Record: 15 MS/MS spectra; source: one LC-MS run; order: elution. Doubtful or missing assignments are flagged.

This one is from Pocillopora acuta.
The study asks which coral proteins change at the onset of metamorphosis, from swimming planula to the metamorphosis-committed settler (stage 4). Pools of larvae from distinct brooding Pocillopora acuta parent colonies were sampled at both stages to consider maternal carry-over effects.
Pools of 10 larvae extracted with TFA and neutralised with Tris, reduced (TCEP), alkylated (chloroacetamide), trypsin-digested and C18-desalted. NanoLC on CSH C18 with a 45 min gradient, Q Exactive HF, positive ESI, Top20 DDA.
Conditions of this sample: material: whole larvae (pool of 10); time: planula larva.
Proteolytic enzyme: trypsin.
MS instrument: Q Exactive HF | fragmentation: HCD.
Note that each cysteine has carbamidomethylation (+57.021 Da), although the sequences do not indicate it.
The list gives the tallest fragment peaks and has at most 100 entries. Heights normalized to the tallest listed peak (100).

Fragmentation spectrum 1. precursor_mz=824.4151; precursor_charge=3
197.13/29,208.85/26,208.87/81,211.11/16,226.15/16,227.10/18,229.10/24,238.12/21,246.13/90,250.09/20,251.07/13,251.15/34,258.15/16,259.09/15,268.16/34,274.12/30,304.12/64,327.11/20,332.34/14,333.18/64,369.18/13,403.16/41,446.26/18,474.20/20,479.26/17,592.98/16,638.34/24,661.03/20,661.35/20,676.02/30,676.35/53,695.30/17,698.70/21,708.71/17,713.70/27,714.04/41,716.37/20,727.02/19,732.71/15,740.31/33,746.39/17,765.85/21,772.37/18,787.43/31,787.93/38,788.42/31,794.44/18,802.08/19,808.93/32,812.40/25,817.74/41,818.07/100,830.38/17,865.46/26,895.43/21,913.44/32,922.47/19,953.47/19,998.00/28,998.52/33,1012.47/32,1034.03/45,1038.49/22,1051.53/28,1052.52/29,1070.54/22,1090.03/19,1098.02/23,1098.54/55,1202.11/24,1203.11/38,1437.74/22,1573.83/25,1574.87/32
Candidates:
1. CLEAHEIGKHN(deam)KEEIYAIGEK via the M+2 peak, probability 0.90
Fragment ions: 818.07 (p-NH3(3+)); 246.13 (a2); 333.18 (y3); 1098.54 (y19(2+)); 1034.03 (y18(2+)); 817.74 (p-H2O(3+)); 403.16 (b3); 740.31 (b6); 998.52 (y17(2+)); 1012.47 (b17(2+)); 808.93 (y14(2+)); 274.12 (b2); 1052.52 (y9 M+1); 1051.53 (y9); 865.46 (y15(2+)); 1038.49 (b9); 765.85 (b13-NH3(2+)); 895.43 (b15(2+)); 474.20 (b4); 716.37 (y12(2+)); 922.47 (y8); 1090.03 (y19-NH3(2+)); 446.26 (y4); 830.38 (b14-NH3(2+)); 258.15 (y2-H2O)

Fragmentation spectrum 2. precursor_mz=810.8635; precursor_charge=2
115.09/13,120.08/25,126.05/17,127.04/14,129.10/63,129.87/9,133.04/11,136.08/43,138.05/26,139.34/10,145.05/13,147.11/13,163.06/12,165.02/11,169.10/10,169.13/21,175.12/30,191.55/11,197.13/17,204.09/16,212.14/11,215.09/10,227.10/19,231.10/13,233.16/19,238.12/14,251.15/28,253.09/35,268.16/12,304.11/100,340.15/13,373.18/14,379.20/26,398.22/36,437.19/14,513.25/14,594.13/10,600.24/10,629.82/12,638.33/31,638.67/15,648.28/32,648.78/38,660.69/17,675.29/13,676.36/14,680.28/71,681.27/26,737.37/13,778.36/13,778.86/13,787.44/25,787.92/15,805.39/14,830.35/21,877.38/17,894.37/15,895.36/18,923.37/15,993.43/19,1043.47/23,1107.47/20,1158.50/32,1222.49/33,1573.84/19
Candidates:
1. FLHDNVNVEDM(ox)DR via the M+1 peak, probability 0.99
Fragment ions: 680.28 (y11(2+)); 648.78 (y11-CH4SO(2+) M+1); 398.22 (b3); 1222.49 (y10); 648.28 (y11-CH4SO(2+)); 1158.50 (y10-CH4SO); 175.12 (y1); 120.08 (Imm-F); 1043.47 (y9-CH4SO); 1107.47 (y9); 233.16 (a2); 993.43 (y8); 895.36 (y7 M+1); 894.37 (y7); 437.19 (y3); 513.25 (b4); 778.36 (p-CH4SO(2+))

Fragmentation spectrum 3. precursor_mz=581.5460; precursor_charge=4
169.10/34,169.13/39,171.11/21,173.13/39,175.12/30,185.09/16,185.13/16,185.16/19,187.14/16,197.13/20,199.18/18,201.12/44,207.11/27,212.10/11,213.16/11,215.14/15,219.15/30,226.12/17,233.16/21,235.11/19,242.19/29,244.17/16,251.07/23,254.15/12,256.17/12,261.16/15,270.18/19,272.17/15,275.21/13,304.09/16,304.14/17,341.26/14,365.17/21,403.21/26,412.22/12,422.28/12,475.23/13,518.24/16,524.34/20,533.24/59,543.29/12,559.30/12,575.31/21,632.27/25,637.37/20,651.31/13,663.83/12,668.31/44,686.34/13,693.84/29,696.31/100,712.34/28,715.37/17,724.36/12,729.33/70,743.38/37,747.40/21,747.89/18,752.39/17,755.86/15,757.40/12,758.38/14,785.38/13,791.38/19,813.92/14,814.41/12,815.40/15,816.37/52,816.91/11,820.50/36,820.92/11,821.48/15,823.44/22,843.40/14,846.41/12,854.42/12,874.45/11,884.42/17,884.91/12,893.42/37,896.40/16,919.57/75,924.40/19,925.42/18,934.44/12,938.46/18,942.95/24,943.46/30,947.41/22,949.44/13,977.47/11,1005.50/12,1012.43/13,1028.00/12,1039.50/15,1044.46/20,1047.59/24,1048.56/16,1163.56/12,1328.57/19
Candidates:
1. APVGLVTDKICETDADNTFKK via the M+1 peak, probability 0.99
Fragment ions: 893.42 (y15(2+)); 169.10 (b2); 943.46 (y16(2+) M+1); 403.21 (y7-H2O(2+)); 942.95 (y16(2+)); 823.44 (y7); 637.37 (y5); 1328.57 (y11); 938.46 (y8); 752.39 (y6); 884.42 (y15-H2O(2+)); 1039.50 (y9); 843.40 (b16(2+)); 275.21 (y2); 785.38 (y13(2+)); 422.28 (y3); 1028.00 (y18(2+)); 412.22 (y7(2+)); 884.91 (y15-NH3(2+)); 934.44 (y16-NH3(2+))

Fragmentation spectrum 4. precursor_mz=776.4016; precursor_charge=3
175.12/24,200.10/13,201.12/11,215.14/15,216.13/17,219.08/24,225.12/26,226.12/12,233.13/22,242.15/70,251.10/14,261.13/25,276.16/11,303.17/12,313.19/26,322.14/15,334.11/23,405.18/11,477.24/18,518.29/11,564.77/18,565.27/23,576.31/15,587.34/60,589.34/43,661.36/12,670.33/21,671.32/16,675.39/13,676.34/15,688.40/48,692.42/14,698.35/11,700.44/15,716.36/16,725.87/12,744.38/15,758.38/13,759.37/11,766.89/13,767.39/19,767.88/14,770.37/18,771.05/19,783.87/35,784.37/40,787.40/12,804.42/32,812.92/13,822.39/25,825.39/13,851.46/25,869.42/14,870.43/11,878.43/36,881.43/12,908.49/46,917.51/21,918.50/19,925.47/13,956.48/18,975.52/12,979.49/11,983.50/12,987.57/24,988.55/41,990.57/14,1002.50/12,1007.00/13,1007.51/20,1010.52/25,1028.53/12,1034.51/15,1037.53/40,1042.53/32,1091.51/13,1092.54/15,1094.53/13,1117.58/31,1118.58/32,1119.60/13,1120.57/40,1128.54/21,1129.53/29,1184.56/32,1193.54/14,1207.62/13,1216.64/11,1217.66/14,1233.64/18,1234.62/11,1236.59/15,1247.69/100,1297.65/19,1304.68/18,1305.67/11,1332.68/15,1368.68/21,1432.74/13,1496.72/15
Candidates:
1. LQATTADKQAIM(ox)EGYVAEITR via the M+2 peak, probability 0.99
Fragment ions: 242.15 (b2); 688.40 (y6); 908.49 (y8); 589.34 (y5); 1120.57 (y10-CH4SO); 1037.53 (y9); 1184.56 (y10); 1042.53 (y19(2+)); 225.12 (b2-NH3); 313.19 (b3); 1010.52 (b10-H2O); 851.46 (y7); 175.12 (y1); 334.11 (int M(ox)EG); 1368.68 (y12); 1007.51 (y18(2+) M+1); 1297.65 (y11); 1233.64 (y11-CH4SO); 956.48 (y17(2+)); 1304.68 (y12-CH4SO); 1496.72 (y13); 676.34 (y12-NH3(2+)); 1432.74 (y13-CH4SO); 1007.00 (y18(2+)); 812.92 (y14(2+)); 1028.53 (b10); 276.16 (y2); 518.29 (y4); 870.43 (y15(2+))

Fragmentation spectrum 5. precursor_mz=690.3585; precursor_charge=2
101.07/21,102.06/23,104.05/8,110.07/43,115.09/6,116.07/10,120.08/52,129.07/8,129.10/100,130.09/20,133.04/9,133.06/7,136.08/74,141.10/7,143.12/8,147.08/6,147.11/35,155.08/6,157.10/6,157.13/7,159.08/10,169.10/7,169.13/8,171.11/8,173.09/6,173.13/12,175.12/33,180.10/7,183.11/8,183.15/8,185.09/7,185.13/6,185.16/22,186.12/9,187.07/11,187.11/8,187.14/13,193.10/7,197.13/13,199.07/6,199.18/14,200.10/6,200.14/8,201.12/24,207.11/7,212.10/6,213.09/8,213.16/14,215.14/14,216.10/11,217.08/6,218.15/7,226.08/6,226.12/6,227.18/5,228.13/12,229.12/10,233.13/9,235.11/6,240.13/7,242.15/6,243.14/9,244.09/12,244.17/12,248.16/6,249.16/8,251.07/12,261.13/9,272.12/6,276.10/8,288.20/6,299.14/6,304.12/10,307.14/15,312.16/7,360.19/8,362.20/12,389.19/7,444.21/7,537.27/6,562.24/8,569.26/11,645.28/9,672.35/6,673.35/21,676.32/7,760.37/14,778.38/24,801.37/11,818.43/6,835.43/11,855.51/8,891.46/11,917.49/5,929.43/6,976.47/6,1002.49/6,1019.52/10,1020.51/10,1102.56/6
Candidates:
1. VLM(ox)QITQELCK via the M+1 peak, probability 0.99
Fragment ions: 129.10 (y1-H2O); 147.11 (y1); 778.38 (y6); 102.06 (Imm-E); 185.16 (a2); 101.07 (Imm-Q); 130.09 (y1-NH3); 307.14 (y2); 760.37 (y6-H2O); 213.16 (b2); 891.46 (y7); 1019.52 (y8); 133.04 (Imm-C(cam)); 104.05 (Imm-M); 360.19 (b3); 1002.49 (y8-NH3); 1102.56 (y9-CH4SO)

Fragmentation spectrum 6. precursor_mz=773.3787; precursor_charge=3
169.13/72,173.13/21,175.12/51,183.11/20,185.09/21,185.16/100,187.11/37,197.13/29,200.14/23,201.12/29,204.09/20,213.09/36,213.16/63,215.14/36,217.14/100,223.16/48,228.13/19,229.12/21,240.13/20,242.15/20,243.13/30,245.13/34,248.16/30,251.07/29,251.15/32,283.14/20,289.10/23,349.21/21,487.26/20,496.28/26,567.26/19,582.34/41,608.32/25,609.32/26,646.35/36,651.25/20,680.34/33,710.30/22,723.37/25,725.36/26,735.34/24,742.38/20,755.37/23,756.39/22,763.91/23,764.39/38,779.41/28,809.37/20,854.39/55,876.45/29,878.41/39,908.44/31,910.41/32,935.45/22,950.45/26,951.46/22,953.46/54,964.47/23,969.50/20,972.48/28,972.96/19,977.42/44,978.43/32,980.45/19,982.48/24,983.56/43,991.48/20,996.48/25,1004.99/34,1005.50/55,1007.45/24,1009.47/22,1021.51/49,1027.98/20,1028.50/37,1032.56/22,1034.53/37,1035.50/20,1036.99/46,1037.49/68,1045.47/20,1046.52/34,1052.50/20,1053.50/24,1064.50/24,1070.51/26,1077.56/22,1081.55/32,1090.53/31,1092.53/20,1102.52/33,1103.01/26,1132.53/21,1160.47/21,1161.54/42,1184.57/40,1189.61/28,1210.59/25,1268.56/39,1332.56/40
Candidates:
1. IMEETM(ox)KEVEKVENDFTTK via the M+1 peak, probability 0.90
Fragment ions: 217.14 (a2); 1037.49 (y17(2+) M+1); 854.39 (y7); 1005.50 (y17-CH4SO(2+) M+1); 953.46 (y8); 1036.99 (y17(2+)); 1004.99 (y17-CH4SO(2+)); 245.13 (b2); 1102.52 (y18(2+)); 1081.55 (y9); 248.16 (y2); 972.48 (y16(2+)); 1070.51 (y18-CH4SO(2+)); 725.36 (y6); 496.28 (y4); 1210.59 (y10); 735.34 (y18(3+)); 935.45 (y8-H2O); 349.21 (y3); 1027.98 (y17-H2O(2+))

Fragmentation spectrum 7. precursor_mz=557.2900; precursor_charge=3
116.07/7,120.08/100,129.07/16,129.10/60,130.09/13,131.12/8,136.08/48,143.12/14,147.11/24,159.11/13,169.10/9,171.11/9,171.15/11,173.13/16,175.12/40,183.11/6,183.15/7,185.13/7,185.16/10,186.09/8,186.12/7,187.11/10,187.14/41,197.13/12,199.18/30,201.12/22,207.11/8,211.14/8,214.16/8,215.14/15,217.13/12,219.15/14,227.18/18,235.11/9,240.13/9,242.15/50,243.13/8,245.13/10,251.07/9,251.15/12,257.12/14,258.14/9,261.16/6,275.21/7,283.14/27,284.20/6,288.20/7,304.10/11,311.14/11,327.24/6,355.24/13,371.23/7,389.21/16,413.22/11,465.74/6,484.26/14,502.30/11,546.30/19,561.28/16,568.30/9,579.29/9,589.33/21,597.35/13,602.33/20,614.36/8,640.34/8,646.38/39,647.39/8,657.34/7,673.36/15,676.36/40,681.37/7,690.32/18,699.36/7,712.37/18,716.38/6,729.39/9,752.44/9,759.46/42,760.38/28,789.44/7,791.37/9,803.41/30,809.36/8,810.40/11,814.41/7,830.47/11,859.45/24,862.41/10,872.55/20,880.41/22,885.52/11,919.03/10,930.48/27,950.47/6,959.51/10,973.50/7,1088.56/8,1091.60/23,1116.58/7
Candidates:
1. EVNHVTEALSSIVDR via the M+1 peak, probability 0.99
Fragment ions: 175.12 (y1); 676.36 (y6); 201.12 (a2); 880.41 (b8); 589.33 (y5); 712.37 (y13-NH3(2+)); 389.21 (y3); 561.28 (b5-H2O); 502.30 (y4); 862.41 (b8-H2O); 791.37 (b7-H2O); 579.29 (b5); 681.37 (b13-H2O(2+)); 789.44 (y7)

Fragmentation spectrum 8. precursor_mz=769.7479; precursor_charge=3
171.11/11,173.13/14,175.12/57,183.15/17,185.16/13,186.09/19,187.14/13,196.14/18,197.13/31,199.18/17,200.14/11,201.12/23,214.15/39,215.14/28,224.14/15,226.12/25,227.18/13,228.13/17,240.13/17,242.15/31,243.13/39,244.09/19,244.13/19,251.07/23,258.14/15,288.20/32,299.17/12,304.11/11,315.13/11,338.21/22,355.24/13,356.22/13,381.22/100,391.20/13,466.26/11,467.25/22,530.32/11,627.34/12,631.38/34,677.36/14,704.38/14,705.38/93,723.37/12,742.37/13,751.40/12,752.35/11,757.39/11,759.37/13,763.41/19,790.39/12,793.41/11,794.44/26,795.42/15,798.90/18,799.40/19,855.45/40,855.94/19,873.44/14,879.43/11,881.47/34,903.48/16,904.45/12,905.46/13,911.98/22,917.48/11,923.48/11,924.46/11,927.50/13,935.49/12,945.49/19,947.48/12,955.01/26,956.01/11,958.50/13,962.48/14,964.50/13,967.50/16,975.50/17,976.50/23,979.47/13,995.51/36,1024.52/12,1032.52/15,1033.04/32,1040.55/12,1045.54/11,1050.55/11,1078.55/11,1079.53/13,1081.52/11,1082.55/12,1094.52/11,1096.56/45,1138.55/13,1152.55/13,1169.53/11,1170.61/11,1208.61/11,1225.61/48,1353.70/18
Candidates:
1. QLLELLNEKETNSYTLEIR via the M+1 peak, probability 0.98
Fragment ions: 175.12 (y1); 1225.61 (y10); 1096.56 (y9); 855.45 (y14(2+)); 214.15 (a2); 995.51 (y8); 881.47 (y7); 631.38 (y5); 288.20 (y2); 1033.04 (y17(2+)); 242.15 (b2); 794.44 (y6); 976.50 (y16(2+)); 911.98 (y15(2+)); 467.25 (b4-NH3); 338.21 (b3-NH3); 799.40 (y13(2+) M+1); 763.41 (p-H2O(3+)); 945.49 (b16(2+)); 798.90 (y13(2+)); 1353.70 (y11); 967.50 (y16-H2O(2+)); 903.48 (y15-NH3(2+)); 224.14 (b2-H2O); 704.38 (b12-H2O(2+)); 677.36 (y11(2+)); 1079.53 (y9-NH3); 355.24 (b3); 356.22 (int LLE); 1024.52 (y17-NH3(2+)); 790.39 (y13-NH3(2+)); 1078.55 (y9-H2O); 530.32 (y4); 466.26 (b4-H2O)

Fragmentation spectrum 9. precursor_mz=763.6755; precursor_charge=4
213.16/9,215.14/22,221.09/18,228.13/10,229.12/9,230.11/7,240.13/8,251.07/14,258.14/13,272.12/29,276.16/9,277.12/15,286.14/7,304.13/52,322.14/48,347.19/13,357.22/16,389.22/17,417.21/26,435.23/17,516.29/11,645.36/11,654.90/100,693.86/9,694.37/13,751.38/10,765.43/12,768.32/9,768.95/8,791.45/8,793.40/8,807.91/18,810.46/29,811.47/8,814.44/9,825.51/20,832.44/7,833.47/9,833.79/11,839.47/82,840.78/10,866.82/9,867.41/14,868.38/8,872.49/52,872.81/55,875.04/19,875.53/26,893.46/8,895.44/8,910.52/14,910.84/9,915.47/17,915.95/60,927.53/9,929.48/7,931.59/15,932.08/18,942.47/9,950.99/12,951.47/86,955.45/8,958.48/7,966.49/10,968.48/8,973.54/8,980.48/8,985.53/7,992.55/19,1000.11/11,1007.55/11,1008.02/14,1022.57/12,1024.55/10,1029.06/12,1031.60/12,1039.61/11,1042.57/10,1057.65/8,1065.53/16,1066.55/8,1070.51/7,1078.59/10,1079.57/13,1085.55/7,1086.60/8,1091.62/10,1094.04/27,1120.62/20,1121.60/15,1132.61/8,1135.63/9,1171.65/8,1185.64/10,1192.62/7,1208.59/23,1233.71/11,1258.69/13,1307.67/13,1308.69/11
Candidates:
1. GYTLVSGGSDNHLVLLDLRPLAIGGALAEK via the M+2 peak, probability 0.98
Fragment ions: 654.90 (y13(2+)); 839.47 (y25(3+)); 304.13 (b3-H2O); 872.49 (y26(3+)); 322.14 (b3); 810.46 (y24(3+)); 417.21 (b4-H2O); 825.51 (y16(2+)); 875.04 (y17(2+)); 221.09 (b2); 435.23 (b4); 931.59 (y18(2+)); 258.14 (y2-H2O); 1258.69 (y25(2+)); 347.19 (y3); 516.29 (b5-H2O); 1000.11 (y19(2+)); 1039.61 (y11); 645.36 (y7); 228.13 (int IGG); 276.16 (y2); 768.95 (y15(2+)); 811.47 (y9-H2O); 791.45 (y23(3+))

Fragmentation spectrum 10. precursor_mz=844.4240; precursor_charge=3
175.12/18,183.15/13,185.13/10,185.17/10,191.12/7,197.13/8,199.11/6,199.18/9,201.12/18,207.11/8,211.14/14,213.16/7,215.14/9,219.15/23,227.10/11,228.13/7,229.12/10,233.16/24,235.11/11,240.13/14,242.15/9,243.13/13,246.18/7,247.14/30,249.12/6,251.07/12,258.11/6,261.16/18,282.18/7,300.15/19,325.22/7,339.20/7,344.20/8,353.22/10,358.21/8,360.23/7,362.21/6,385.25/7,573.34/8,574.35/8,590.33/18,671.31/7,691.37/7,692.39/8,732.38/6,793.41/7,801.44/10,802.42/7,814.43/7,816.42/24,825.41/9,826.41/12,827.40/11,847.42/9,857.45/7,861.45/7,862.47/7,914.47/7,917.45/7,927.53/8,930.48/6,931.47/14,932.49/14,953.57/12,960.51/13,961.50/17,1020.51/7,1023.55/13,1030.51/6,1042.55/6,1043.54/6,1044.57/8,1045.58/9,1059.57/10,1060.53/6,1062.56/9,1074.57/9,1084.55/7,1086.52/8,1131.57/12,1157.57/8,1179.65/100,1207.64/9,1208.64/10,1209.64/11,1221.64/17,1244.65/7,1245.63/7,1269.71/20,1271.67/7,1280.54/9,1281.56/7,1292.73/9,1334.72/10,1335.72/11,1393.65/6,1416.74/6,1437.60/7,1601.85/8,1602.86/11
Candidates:
1. LFTVSSFESDFPLVLDVDGEKGK via the M+2 peak, probability 0.90
Fragment ions: 233.16 (a2); 1269.71 (y12); 261.16 (b2); 961.50 (y9 M+1); 960.51 (y9); 1059.57 (y10); 847.42 (y8); 344.20 (b3-H2O); 1084.55 (y20(2+)); 1043.54 (y10-NH3 M+1); 362.21 (b3); 732.38 (y7); 1042.55 (y10-NH3)

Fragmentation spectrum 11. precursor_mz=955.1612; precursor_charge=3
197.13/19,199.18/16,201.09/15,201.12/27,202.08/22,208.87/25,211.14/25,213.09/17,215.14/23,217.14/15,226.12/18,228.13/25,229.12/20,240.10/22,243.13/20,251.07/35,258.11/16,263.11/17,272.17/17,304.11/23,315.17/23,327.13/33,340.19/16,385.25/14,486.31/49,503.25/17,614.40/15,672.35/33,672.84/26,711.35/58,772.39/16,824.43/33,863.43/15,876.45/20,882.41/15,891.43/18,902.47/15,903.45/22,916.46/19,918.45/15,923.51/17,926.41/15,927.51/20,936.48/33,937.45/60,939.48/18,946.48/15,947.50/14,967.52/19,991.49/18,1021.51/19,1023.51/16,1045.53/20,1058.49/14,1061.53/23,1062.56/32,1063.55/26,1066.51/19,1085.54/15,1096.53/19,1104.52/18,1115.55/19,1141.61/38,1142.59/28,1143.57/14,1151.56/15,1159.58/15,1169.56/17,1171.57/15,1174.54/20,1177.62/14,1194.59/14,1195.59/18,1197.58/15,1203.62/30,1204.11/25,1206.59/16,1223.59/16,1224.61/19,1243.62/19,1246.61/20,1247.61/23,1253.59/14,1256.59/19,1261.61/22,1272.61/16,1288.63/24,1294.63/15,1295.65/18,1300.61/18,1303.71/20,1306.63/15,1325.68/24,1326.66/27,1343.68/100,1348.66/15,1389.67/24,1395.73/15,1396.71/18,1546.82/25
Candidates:
1. SNLVGMGIMPLEYLPGQNAESLELTGK via the M+2 peak, probability 0.50
2. something unlisted, probability 0.50
Fragment ions: 1343.68 (y13); 672.35 (y13(2+)); 1326.66 (y13-NH3); 201.12 (y4-NH3(2+)); 1325.68 (y13-H2O); 315.17 (b3); 1061.53 (y10); 1247.61 (y12 M+1); 202.08 (b2); 903.45 (b9); 1045.53 (y19(2+)); 1246.61 (y12); 1096.53 (b11-NH3); 1224.61 (y23(2+)); 772.39 (b8); 947.50 (y9)

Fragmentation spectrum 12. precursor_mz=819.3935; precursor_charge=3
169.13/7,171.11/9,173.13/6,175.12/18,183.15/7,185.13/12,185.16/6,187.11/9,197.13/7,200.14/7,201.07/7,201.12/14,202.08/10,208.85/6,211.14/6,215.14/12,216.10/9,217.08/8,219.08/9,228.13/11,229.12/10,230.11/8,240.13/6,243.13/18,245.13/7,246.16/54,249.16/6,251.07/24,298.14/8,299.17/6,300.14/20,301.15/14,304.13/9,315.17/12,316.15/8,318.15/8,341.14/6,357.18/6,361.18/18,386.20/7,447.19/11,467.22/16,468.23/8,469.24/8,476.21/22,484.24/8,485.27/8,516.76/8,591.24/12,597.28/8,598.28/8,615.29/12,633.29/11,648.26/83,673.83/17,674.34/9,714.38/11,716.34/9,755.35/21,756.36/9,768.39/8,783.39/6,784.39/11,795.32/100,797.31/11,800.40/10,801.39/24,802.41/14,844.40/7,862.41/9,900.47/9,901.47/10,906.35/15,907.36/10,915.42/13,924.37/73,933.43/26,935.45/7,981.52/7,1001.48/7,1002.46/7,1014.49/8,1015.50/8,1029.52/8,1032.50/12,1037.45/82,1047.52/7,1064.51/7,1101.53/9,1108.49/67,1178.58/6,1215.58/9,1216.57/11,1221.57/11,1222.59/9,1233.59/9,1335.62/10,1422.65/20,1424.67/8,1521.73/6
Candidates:
1. MSVESVTQAVSNLALEFGDDDAR via the M+2 peak, probability 0.99
Fragment ions: 795.32 (y7); 648.26 (y6); 1037.45 (y9); 924.37 (y8); 1108.49 (y10); 246.16 (y2); 933.43 (b9); 476.21 (y4); 1422.65 (y13); 300.14 (b3-H2O); 175.12 (y1); 243.13 (int LE); 361.18 (y3); 906.35 (y8-H2O); 201.12 (int VT); 301.15 (int TQA); 915.42 (b9-H2O); 591.24 (y5); 215.14 (int LE-CO); 185.13 (int LA); 315.17 (int SNL); 615.29 (b6-H2O); 1032.50 (b10); 228.13 (int NL); 1221.57 (y11); 633.29 (b6); 447.19 (b4); 1216.57 (b12-NH3); 202.08 (int SN); 229.12 (int VE); 1335.62 (y12); 1233.59 (b12); 219.08 (b2); 862.41 (b8); 1215.58 (b12-H2O); 171.11 (int AV); 1101.53 (b11-H2O); 187.11 (int SV); 1015.50 (b10-H2O M+1); 318.15 (b3); 1014.49 (b10-H2O); 316.15 (int SVE); 230.11 (int TQ); 298.14 (int SVE-H2O); 217.08 (int ES); 386.20 (int QAVS); 201.07 (b2-H2O); 200.14 (int NL-CO); 844.40 (b8-H2O); 1521.73 (y14); 173.13 (int VT-CO); 299.17 (int QAV)

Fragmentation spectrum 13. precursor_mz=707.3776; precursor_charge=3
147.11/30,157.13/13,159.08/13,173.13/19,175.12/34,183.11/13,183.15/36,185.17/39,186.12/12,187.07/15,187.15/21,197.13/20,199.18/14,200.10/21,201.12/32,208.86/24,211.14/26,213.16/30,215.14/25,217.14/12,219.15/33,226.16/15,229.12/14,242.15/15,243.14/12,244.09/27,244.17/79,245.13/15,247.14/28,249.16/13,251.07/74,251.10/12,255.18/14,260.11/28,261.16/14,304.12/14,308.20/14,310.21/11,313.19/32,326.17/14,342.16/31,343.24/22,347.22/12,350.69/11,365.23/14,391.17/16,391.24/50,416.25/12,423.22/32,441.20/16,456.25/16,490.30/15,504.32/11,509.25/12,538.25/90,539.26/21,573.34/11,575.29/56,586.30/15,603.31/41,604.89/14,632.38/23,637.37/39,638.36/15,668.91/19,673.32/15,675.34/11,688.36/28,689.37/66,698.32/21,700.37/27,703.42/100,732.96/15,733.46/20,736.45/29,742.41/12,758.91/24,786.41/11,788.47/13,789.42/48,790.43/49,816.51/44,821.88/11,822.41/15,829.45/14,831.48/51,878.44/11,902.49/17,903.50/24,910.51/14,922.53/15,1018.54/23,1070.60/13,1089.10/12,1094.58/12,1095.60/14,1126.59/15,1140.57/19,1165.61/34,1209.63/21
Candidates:
1. LVDQFPPIDDYIAQIFPK via the M+1 peak, probability 0.99
Fragment ions: 703.42 (y6); 538.25 (int PPIDD); 244.17 (y2); 391.24 (y3); 816.51 (y7); 603.31 (b5); 185.17 (a2); 313.19 (int IAQ); 423.22 (int PPID); 213.16 (b2); 147.11 (y1); 700.37 (b6); 758.91 (y13(2+)); 632.38 (y5); 1209.63 (y10); 1140.57 (b10); 441.20 (int PIDD); 456.25 (b4); 391.17 (int DQF); 226.16 (y2-H2O); 586.30 (b5-NH3); 910.51 (b8); 326.17 (int PID); 308.20 (int PPI); 1094.58 (y9); 504.32 (y4)

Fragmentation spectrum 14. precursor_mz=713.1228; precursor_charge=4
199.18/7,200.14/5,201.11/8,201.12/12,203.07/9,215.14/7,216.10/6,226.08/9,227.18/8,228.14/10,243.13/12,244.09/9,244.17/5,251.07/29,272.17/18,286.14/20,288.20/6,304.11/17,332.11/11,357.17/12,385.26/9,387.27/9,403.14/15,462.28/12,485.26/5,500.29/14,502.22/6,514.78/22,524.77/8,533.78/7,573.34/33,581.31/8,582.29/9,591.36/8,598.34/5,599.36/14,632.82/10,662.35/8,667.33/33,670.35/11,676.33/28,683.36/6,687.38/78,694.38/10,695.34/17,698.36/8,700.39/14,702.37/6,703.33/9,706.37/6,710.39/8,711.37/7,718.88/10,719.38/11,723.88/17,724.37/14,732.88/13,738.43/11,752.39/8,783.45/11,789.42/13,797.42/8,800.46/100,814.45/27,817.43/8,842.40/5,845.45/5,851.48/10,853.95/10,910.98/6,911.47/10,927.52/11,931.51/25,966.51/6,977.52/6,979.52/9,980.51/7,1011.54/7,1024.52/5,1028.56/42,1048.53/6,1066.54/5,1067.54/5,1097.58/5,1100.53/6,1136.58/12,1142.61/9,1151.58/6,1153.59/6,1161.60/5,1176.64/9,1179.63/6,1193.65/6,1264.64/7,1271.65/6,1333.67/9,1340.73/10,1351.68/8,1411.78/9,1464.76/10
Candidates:
1. LGDPAEFGHLVQSIIENPMLNGEVIR via the M+1 peak, probability 0.99
Fragment ions: 800.46 (y7); 687.38 (y6); 1028.56 (y9); 667.33 (b13-H2O(2+)); 573.34 (y5); 676.33 (b13(2+)); 931.51 (y8); 514.78 (y9(2+)); 286.14 (b3); 723.88 (b14-H2O(2+)); 724.37 (b14-NH3(2+)); 789.42 (b15(2+)); 732.88 (b14(2+)); 201.12 (int SI); 243.13 (int IE); 1136.58 (b11); 783.45 (y7-NH3); 670.35 (y6-NH3); 632.82 (b12(2+)); 1464.76 (b14); 853.95 (b16(2+)); 228.14 (int VQ); 244.09 (int EN); 226.08 (int EN-H2O); 387.27 (y3); 1333.67 (b13-H2O); 1142.61 (y10); 1351.68 (b13); 227.18 (int II); 1264.64 (b12); 1011.54 (y9-NH3); 199.18 (int II-CO); 215.14 (int IE-CO); 910.98 (b17(2+)); 1271.65 (y11); 216.10 (int QS); 288.20 (y2); 200.14 (int VQ-CO)

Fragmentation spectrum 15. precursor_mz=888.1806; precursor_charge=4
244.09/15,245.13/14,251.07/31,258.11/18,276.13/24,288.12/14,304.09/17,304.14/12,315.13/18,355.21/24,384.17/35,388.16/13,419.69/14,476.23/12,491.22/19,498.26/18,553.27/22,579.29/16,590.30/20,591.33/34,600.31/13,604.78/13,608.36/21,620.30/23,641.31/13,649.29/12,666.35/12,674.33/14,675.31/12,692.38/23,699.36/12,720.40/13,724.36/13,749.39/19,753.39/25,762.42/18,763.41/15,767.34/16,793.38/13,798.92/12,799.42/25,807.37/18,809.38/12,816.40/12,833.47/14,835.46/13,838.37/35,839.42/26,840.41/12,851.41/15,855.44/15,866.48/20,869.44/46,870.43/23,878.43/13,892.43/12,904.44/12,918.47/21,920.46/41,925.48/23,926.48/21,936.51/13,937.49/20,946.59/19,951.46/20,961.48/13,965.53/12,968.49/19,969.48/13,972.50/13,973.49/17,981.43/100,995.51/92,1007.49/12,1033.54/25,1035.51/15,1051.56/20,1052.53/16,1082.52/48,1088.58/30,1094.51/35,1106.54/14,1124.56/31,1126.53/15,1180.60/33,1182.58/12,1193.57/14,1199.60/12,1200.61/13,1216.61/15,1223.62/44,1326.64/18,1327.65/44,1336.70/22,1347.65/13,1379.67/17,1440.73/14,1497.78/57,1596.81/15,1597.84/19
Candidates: unidentified